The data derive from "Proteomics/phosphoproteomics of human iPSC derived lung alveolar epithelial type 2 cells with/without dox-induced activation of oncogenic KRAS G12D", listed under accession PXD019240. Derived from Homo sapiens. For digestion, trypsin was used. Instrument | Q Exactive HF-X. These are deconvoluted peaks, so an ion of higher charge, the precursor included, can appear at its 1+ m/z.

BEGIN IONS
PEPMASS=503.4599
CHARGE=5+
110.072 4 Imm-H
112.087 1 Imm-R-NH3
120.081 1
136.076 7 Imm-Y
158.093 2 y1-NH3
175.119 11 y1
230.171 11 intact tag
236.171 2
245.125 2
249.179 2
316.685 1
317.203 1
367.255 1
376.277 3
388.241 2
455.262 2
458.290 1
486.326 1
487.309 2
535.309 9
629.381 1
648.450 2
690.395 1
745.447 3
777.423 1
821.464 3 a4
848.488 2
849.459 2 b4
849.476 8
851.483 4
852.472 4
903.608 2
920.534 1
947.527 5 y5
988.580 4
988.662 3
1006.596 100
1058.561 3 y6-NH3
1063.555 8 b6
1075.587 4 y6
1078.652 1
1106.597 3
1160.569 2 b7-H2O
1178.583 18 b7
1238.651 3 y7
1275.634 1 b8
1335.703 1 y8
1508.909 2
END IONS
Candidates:
1. (tmt)-RNWYVDDPYQK(tmt)YHDR 99%
Modified residues: a TMT 6/10/11-plex tag on the N-terminus and a TMT 6/10/11-plex tag on K11; Formula: C109[13C]8H167N29[15N]2O31; Precursor mass error: -0.9 ppm; Backbone bonds with an ion: 7 of 14; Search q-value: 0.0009; Source protein: Large ribosomal subunit protein bL35m (MRPL35, Q9NZE8); Residues: 169-183; Taxon: Homo sapiens; Precursor neutral mass: 2512.263 Da; Residues the ladder does not order: R1-Y4, V5-D6, K11-D14